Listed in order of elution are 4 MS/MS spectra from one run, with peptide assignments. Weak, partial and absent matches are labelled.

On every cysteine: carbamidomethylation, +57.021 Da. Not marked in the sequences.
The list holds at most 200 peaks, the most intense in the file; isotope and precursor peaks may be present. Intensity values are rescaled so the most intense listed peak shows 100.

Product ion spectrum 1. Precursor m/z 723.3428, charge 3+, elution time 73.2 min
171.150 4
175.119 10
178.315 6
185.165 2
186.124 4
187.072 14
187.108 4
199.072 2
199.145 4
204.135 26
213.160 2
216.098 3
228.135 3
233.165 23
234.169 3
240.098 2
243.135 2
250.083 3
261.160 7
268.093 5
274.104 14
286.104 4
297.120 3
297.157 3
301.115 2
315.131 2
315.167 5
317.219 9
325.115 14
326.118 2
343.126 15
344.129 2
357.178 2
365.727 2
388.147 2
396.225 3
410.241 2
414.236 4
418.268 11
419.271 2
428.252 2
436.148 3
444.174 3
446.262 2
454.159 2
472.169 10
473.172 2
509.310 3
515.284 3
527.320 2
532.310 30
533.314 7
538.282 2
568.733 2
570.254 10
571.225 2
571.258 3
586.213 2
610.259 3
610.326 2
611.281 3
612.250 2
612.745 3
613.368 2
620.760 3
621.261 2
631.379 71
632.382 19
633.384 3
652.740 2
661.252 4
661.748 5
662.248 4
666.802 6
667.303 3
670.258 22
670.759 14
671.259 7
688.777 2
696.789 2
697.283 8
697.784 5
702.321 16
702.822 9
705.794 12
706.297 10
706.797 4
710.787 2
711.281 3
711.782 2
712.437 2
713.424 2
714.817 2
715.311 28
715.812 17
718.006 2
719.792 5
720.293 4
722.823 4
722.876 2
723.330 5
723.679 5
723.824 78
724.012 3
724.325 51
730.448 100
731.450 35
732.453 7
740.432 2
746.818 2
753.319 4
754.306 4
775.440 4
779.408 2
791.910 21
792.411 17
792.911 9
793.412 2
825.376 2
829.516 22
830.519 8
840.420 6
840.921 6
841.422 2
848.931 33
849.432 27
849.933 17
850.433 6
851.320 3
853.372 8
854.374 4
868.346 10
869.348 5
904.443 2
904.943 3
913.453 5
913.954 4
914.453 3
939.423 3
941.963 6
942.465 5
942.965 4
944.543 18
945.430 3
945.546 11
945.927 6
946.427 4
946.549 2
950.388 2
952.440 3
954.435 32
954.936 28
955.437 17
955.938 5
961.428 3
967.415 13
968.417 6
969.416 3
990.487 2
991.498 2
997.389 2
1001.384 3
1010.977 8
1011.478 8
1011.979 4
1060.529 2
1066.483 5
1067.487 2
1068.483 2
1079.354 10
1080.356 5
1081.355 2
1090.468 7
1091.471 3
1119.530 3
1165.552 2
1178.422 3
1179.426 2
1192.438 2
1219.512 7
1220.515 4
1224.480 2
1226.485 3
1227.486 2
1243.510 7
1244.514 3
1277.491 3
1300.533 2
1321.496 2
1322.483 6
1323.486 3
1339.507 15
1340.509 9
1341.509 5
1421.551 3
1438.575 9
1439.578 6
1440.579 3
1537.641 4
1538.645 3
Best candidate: unidentified

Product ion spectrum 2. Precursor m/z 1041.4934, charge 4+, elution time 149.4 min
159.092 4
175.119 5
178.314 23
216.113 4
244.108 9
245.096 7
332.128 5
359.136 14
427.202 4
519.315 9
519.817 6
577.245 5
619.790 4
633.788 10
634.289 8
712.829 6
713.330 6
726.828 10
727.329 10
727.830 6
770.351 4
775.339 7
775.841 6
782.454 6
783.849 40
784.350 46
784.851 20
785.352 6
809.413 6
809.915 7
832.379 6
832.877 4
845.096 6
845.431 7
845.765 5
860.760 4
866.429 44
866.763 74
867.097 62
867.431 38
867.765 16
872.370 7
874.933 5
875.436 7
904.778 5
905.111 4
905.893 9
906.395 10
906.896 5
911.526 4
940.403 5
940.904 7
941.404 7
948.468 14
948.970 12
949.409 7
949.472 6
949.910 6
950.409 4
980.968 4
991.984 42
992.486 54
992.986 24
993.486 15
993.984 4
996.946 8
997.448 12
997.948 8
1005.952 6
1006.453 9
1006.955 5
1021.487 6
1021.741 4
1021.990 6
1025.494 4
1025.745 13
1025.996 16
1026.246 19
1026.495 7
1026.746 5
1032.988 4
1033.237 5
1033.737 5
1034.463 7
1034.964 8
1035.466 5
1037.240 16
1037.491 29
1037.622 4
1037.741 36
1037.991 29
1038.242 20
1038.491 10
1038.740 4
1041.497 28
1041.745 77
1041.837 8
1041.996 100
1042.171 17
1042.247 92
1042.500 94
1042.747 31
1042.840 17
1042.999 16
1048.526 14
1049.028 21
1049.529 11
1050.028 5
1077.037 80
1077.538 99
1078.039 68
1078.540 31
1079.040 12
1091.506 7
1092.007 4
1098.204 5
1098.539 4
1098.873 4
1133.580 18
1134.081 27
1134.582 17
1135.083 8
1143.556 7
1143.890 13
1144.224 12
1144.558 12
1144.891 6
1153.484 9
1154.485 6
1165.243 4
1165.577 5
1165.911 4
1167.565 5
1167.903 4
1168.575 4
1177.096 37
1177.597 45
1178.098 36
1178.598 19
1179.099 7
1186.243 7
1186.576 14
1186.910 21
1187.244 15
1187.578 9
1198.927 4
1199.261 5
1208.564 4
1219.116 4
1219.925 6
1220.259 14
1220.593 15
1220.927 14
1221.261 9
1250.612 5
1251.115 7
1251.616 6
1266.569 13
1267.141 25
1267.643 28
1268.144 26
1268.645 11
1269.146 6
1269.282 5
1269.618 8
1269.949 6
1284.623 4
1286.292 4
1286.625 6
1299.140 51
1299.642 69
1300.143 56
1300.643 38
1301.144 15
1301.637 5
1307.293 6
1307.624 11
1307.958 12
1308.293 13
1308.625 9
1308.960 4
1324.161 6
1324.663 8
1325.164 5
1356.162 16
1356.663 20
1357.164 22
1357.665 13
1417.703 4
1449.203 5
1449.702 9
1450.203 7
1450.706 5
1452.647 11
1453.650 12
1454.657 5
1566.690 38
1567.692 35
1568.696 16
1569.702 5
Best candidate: GWN(+0.98)FTGAHSGHLWNPM(+15.99)SIGISFMGNYMDRVPTPQAIR
Reliability: 95%
Ion assignments:
159.092 Imm-W
175.119 y1
216.113 a2
244.108 b2
245.096 int PM(+15.99)
332.128 int PM(+15.99)S
359.136 b3
519.315 y9^2+
519.817 y9^2+ isotope
577.245 b11^2+
633.788 b12^2+
634.289 b12^2+ isotope
726.828 b13^2+
727.329 b13^2+ isotope
727.830 b13^2+ 2nd isotope
775.339 b14-17^2+
775.841 b14-17^2+ isotope
782.454 y7
783.849 b14^2+
784.350 b14^2+ isotope
784.851 b14^2+ 2nd isotope
785.352 b14^2+ 3rd isotope
809.413 y14^2+
809.915 y14^2+ isotope
832.379 b15^2+
832.877 b15^2+ isotope
866.429 y23^3+
866.763 y23^3+ isotope
867.097 y23^3+ 2nd isotope
867.431 y23^3+ 3rd isotope
872.370 b8
874.933 y15^2+
875.436 y15^2+ isotope
905.893 b16^2+
906.395 b16^2+ isotope
906.896 b16^2+ 2nd isotope
940.403 b17-18^2+
940.904 b17-17^2+
941.404 b17-17^2+ isotope
948.468 y16^2+
948.970 y16^2+ isotope
949.409 b17^2+
949.472 y16^2+ 2nd isotope
949.910 b17^2+ isotope
950.409 b17^2+ 2nd isotope
991.984 y17^2+
992.486 y17^2+ isotope
992.986 y17^2+ 2nd isotope
993.486 y17^2+ 3rd isotope
996.946 b18-18^2+
997.448 b18-18^2+ isotope
997.948 b18-18^2+ 2nd isotope
1005.952 b18^2+
1006.453 b18^2+ isotope
1006.955 b18^2+ 2nd isotope
1025.494 prec-64^4+
1025.745 prec-64^4+ isotope
1025.996 prec-64^4+ 2nd isotope
1026.246 prec-64^4+ 3rd isotope
1034.463 b19^2+
1034.964 b19^2+ isotope
1035.466 b19^2+ 2nd isotope
1037.240 prec-17^4+
1037.491 prec-17^4+ isotope
1037.622 y9
1037.741 prec-17^4+ 2nd isotope
1037.991 prec-17^4+ 3rd isotope
1041.497 prec^4+
1041.745 prec^4+ isotope
1041.996 prec^4+ 2nd isotope
1042.247 prec^4+ 3rd isotope
1048.526 y18^2+
1049.028 y18^2+ isotope
1049.529 y18^2+ 2nd isotope
1050.028 y18^2+ 3rd isotope
1077.037 y19^2+
1077.538 y19^2+ isotope
1078.039 y19^2+ 2nd isotope
1078.540 y19^2+ 3rd isotope
1133.580 y20^2+
1134.081 y20^2+ isotope
1134.582 y20^2+ 2nd isotope
1135.083 y20^2+ 3rd isotope
1143.556 y30^3+
1143.890 y30^3+ isotope
1144.224 y30^3+ 2nd isotope
1144.558 y30^3+ 3rd isotope
1153.484 b11
1154.485 b11 isotope
1177.096 y21^2+
1177.597 y21^2+ isotope
1178.098 y21^2+ 2nd isotope
1178.598 y21^2+ 3rd isotope
1186.243 y32^3+
1186.576 y32^3+ isotope
1186.910 y32^3+ 2nd isotope
1187.244 y32^3+ 3rd isotope
1219.925 y33^3+
1220.259 y33^3+ isotope
1220.593 y33^3+ 2nd isotope
1220.927 y33^3+ 3rd isotope
1250.612 y22^2+
1251.115 y22^2+ isotope
1251.616 y22^2+ 2nd isotope
1266.569 b12
1267.141 y23-64^2+
1267.643 y23-64^2+ isotope
1268.144 y23-64^2+ 2nd isotope
1268.645 y23-64^2+ 3rd isotope
1299.140 y23^2+
1299.642 y23^2+ isotope
1300.143 y23^2+ 2nd isotope
1300.643 y23^2+ 3rd isotope
1307.293 y35^3+
1307.624 y35^3+ isotope
1307.958 y35^3+ 2nd isotope
1308.293 y35^3+ 3rd isotope
1324.161 y24-64^2+
1324.663 y24-64^2+ isotope
1325.164 y24-64^2+ 2nd isotope
1356.162 y24^2+
1356.663 y24^2+ isotope
1357.164 y24^2+ 2nd isotope
1357.665 y24^2+ 3rd isotope
1449.203 y25^2+
1449.702 y25^2+ isotope
1450.203 y25^2+ 2nd isotope
1450.706 y25^2+ 3rd isotope
1452.647 b13
1453.650 b13 isotope
1454.657 b13 2nd isotope
1566.690 b14
1567.692 b14 isotope
1568.696 b14 2nd isotope
1569.702 b14 3rd isotope

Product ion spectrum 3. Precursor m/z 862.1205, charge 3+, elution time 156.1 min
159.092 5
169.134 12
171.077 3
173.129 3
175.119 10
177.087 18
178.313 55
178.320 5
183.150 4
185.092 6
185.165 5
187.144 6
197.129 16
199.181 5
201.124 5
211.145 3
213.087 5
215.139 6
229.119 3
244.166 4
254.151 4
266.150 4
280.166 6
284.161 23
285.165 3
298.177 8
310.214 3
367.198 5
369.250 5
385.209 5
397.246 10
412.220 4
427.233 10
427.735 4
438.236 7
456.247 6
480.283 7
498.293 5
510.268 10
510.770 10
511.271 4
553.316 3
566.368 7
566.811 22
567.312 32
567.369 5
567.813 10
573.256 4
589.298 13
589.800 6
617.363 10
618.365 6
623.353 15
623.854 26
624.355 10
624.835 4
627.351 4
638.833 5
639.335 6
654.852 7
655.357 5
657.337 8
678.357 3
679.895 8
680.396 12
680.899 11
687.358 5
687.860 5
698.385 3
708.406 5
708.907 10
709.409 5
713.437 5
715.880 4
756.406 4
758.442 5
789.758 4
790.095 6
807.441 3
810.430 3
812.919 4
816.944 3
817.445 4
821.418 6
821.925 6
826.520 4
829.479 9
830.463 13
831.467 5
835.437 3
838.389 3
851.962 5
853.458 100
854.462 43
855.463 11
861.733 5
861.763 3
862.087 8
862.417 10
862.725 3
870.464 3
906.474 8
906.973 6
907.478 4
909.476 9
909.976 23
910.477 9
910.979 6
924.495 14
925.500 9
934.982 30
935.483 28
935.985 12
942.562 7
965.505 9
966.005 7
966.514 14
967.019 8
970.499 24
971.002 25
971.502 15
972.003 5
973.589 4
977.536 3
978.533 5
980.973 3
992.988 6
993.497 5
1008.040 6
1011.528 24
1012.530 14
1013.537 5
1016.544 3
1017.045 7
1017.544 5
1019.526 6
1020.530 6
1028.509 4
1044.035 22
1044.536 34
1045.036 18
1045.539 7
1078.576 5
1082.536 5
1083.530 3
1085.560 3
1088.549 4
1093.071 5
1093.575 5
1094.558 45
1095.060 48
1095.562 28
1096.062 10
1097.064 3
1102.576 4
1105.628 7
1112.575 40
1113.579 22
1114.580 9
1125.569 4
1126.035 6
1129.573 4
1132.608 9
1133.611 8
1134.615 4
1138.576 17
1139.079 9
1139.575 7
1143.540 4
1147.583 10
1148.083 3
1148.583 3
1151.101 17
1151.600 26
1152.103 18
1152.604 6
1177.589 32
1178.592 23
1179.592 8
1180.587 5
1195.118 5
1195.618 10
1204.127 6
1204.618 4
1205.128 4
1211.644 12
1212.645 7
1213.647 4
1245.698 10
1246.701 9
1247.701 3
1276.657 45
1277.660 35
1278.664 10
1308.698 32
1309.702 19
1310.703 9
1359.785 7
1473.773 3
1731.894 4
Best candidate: SPVLTFAGGLPDVPVTSAPVTAFYR + a sodium ion in place of a proton (+21.982 Da) (site open)
Reliability: 90%
Ion assignments:
169.134 int PV-28
173.129 int VT-28
175.119 y1
183.150 int LP-28
185.092 b2
187.144 int LT-28
197.129 int PV
201.124 int VT
211.145 int LP
215.139 int LT
266.150 b3-18
280.166 int PVT-18
284.161 b3
285.165 b3 isotope
298.177 int PVT
310.214 int PVL
369.250 a4
385.209 int PVTS
397.246 b4
427.233 y7^2+
427.735 y7^2+ isotope
456.247 int PVTSA
480.283 b5-18
498.293 b5
627.351 b6-18
654.852 y12^2+
655.357 y12^2+ isotope
657.337 y5
698.385 b7-18
756.406 y6
821.418 y15^2+
821.925 y15^2+ isotope
853.458 y7
854.462 y7 isotope
855.463 y7 2nd isotope
906.474 y17^2+
906.973 y17^2+ isotope
907.478 y17^2+ 2nd isotope
924.495 y8
925.500 y8 isotope
934.982 y18^2+
935.483 y18^2+ isotope
935.985 y18^2+ 2nd isotope
970.499 y19^2+
971.002 y19^2+ isotope
971.502 y19^2+ 2nd isotope
972.003 y19^2+ 3rd isotope
1011.528 y9
1012.530 y9 isotope
1013.537 y9 2nd isotope
1044.035 y20^2+
1044.536 y20^2+ isotope
1045.036 y20^2+ 2nd isotope
1045.539 y20^2+ 3rd isotope
1085.560 y21-18^2+
1094.558 y21^2+
1095.060 y21^2+ isotope
1095.562 y21^2+ 2nd isotope
1096.062 y21^2+ 3rd isotope
1112.575 y10
1113.579 y10 isotope
1114.580 y10 2nd isotope
1151.101 y22^2+
1151.600 y22^2+ isotope
1152.103 y22^2+ 2nd isotope
1152.604 y22^2+ 3rd isotope
1177.589 b12
1178.592 b12 isotope
1179.592 b12 2nd isotope
1180.587 b12 3rd isotope
1211.644 y11
1212.645 y11 isotope
1213.647 y11 2nd isotope
1276.657 b13
1277.660 b13 isotope
1278.664 b13 2nd isotope
1308.698 y12
1309.702 y12 isotope
1310.703 y12 2nd isotope
1731.894 b18

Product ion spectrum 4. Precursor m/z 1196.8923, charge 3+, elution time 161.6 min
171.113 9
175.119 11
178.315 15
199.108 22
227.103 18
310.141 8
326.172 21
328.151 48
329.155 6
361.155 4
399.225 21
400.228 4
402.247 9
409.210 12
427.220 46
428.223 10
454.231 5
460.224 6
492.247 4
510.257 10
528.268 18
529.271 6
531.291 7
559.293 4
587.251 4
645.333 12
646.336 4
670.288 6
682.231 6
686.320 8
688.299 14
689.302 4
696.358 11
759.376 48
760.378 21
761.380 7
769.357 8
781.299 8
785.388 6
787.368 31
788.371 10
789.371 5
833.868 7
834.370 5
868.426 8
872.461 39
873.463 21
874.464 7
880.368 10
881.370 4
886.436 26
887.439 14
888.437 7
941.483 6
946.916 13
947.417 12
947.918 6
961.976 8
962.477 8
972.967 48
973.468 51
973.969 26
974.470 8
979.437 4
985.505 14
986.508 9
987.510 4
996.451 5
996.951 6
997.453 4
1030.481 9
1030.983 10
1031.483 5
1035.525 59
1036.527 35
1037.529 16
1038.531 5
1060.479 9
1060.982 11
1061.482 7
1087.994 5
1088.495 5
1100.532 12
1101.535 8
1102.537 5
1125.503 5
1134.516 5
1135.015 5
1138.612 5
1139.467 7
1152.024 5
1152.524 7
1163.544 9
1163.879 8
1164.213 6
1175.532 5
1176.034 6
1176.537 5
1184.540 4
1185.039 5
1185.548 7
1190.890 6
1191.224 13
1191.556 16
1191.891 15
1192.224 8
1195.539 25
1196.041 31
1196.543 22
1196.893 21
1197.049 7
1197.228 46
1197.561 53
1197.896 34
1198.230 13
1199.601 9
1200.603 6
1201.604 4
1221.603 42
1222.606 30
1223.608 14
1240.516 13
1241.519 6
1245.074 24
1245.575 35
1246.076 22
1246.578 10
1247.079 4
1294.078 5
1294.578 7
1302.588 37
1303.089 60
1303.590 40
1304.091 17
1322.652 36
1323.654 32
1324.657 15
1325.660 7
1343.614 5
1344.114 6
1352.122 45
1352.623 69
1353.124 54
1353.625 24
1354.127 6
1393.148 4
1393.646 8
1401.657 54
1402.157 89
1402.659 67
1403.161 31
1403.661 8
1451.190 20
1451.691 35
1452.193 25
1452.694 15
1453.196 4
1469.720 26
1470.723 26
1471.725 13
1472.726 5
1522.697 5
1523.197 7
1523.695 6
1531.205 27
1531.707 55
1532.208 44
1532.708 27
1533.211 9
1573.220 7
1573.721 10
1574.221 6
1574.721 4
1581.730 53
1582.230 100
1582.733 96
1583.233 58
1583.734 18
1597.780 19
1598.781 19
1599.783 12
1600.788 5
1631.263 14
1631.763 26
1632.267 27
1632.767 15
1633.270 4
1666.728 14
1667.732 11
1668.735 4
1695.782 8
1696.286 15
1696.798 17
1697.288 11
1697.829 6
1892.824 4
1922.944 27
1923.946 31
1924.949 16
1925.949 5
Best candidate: no reliable match

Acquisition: This one is from Homo sapiens. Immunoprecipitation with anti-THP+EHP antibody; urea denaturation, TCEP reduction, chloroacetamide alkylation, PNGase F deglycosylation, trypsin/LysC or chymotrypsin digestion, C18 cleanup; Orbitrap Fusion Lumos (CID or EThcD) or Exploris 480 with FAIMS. enzyme=trypsin. Peptide fragmentation: HCD.